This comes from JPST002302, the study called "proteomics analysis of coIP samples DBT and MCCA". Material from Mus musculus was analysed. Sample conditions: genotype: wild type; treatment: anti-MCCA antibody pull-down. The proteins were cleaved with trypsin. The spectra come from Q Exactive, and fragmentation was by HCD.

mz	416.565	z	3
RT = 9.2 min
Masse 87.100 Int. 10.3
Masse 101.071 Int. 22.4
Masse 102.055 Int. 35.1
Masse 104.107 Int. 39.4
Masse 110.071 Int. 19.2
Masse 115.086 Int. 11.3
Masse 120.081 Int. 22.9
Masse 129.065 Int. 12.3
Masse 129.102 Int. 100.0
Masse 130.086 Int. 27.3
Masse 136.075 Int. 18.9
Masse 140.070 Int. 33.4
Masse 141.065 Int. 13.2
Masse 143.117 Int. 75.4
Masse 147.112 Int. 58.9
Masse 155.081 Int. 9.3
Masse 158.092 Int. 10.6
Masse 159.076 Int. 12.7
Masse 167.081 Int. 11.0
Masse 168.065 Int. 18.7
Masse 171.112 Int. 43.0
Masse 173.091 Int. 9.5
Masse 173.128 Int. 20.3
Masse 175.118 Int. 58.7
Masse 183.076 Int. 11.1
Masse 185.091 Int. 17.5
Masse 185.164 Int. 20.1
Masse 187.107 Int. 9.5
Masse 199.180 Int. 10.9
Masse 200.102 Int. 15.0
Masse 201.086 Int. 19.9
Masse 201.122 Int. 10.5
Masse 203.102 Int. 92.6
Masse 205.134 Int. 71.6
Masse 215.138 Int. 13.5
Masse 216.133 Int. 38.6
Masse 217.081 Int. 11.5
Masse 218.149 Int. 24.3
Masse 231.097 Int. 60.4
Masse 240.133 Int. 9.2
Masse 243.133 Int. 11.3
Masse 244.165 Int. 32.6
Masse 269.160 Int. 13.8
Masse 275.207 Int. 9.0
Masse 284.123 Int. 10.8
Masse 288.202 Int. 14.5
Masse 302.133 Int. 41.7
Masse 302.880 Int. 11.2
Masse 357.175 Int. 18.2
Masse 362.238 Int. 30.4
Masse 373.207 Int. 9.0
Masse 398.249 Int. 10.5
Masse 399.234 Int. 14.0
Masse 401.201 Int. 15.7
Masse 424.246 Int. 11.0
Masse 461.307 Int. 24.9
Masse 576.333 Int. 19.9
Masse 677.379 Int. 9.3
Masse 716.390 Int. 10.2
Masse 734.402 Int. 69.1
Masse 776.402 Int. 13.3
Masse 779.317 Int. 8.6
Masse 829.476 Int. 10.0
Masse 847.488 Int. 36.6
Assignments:
147.112,y(1)
275.207,y(2)
362.238,y(3)
461.307,y(4)
576.333,y(5)
677.379,y(6)
734.402,y(7)
847.488,y(8)
424.246,y(8)++
231.097,b(2)
302.133,b(3)
401.201,b(4)
129.102,y(1)-H2O
130.086,y(1)-NH3
716.390,y(7)-H2O
829.476,y(8)-H2O
284.123,b(3)-H2O
203.102,a(2)
373.207,a(4)
102.055,imm(E)
Putative peptide: TEAVIGTDVSKK - 99%
Elemental formula: C53H94N14O20
Intensity explained: 43%
Cleavages seen: 10 of 11
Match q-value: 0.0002
Taxon: Mus musculus
Precursor neutral mass: 1246.673 Da
Residues whose order the peaks leave open: T1-E2